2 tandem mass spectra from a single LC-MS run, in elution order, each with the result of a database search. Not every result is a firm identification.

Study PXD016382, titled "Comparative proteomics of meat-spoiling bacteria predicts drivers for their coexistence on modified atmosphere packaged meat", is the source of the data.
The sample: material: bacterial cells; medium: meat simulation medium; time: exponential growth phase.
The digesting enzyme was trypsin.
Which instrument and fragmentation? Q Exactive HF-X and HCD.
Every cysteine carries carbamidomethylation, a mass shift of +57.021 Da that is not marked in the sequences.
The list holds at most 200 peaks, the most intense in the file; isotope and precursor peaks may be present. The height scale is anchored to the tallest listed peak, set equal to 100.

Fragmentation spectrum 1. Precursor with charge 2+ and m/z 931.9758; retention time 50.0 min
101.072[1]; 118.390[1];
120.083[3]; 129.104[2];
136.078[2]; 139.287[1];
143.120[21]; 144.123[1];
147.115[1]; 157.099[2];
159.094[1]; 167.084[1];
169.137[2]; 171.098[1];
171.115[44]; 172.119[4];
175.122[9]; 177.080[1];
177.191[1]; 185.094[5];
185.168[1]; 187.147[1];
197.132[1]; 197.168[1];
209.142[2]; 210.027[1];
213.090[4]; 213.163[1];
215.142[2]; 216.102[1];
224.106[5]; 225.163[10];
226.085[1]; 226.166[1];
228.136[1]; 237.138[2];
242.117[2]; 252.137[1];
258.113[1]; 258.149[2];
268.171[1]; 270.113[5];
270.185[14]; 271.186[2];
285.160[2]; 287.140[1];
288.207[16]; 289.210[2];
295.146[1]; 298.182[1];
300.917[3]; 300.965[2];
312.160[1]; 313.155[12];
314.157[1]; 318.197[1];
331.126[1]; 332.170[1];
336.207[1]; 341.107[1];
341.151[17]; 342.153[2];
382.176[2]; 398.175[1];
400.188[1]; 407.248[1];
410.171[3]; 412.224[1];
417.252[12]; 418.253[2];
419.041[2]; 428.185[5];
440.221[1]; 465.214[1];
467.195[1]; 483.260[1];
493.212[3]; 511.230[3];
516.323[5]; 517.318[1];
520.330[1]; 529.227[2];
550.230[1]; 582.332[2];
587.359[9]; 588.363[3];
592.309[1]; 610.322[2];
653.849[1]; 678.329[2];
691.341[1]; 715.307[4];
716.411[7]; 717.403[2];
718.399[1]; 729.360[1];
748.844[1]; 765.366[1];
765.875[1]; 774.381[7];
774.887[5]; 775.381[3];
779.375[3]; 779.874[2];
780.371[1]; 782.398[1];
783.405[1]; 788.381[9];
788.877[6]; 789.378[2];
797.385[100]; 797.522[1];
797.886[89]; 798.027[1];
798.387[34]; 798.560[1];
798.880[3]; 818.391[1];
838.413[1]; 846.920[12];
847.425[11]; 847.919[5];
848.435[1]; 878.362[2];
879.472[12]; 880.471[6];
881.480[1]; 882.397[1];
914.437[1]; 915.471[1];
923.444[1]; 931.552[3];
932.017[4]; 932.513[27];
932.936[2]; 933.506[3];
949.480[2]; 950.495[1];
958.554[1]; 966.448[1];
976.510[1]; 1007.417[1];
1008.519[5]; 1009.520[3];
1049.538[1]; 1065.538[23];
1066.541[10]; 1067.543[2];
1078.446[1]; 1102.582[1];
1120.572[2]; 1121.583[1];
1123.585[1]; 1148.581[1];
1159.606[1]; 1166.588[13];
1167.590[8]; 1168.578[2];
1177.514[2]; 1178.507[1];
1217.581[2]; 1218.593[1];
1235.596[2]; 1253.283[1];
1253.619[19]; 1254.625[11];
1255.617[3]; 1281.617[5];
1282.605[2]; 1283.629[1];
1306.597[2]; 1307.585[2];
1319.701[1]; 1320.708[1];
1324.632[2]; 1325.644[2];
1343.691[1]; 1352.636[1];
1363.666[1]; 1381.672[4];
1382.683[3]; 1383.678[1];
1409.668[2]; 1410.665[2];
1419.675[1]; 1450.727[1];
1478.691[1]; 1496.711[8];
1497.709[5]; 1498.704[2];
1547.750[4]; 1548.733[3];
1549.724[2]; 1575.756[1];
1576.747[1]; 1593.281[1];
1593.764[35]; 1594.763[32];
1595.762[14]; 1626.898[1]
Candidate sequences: unassigned
Observed mass: 1861.937 Da

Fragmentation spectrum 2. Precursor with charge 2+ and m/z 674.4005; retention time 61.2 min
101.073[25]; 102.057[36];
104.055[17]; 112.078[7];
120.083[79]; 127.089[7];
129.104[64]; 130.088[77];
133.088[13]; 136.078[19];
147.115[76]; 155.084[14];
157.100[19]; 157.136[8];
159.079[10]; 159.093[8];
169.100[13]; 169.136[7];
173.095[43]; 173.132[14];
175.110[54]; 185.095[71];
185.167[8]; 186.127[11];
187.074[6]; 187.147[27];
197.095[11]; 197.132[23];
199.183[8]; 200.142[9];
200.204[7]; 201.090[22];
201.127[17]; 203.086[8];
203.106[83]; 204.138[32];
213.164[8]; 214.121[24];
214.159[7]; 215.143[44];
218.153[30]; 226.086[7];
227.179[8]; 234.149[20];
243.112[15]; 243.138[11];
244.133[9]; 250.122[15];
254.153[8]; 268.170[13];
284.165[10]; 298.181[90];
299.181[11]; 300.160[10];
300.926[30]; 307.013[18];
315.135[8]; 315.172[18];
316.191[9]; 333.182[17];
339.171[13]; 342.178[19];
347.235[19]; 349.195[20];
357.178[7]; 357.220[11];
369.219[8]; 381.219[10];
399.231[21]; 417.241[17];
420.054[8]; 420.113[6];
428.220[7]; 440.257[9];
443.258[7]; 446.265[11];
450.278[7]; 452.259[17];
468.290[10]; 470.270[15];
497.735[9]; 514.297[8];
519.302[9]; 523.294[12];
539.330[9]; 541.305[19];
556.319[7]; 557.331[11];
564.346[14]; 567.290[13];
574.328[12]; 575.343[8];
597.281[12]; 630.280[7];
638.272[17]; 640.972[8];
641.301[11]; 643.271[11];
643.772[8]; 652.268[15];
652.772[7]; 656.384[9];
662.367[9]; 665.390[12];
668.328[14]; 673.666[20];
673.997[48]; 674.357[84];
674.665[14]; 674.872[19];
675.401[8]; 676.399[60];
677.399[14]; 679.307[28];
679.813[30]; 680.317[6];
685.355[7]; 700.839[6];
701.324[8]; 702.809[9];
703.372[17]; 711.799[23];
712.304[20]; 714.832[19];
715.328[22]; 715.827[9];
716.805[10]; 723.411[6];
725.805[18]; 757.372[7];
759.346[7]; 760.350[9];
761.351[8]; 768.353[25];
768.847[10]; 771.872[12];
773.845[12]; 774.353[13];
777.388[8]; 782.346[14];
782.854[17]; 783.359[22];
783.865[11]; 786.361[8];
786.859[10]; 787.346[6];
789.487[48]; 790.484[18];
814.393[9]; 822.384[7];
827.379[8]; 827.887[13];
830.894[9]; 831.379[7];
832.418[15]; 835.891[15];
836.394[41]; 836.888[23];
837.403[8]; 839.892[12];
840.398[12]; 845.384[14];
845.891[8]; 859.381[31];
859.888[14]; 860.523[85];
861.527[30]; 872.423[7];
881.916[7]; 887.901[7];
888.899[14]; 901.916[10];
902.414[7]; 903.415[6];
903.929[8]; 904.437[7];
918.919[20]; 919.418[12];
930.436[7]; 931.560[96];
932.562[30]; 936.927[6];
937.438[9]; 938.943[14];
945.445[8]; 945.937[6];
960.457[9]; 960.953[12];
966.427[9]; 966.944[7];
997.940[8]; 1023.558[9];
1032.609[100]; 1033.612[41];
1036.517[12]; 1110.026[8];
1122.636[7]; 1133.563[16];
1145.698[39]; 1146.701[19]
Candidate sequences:
  TTLTAAITT[+27.9949]VLSK	low, 50%
  TTLTAAIT[+27.9949]TVLSK	low, 40%
Same sequence; the site is what is uncertain.
Taxon: Brochothrix thermosphacta | Observed mass: 1346.786 Da
Annotated peaks, assuming the first:
147.115 y1 +K
234.149 y2 +S
347.235 y3 +L
676.399 y6 +TT[+27.9949]V
789.487 y7 +I
860.523 y8 +A
931.560 y9 +A
1032.609 y10 +T
1145.698 y11 +L
203.106 b2 +TT
316.191 b3 +L
417.241 b4 +T
129.104 y1-H2O
130.088 y1-NH3
564.346 y11-H2O(2+)
185.095 b2-H2O
298.181 b3-H2O
399.231 b4-H2O
470.270 b5-H2O
541.305 b6-H2O
175.110 a2
665.390 p-H2O(2+)
155.084 internal TA-H2O
173.095 internal TA
173.132 internal LS-CO
185.167 internal VL-CO
187.147 internal TL-CO
197.132 internal TL-H2O
201.127 internal LS
213.164 internal VL
215.143 internal TL
244.133 internal TAA
357.220 internal LTAA
443.258 internal ITT[+27.9949]V
299.181 b3-H2O isotope
677.399 y6 isotope
790.484 y7 isotope
861.527 y8 isotope
932.562 y9 isotope
1033.612 y10 isotope
1146.701 y11 isotope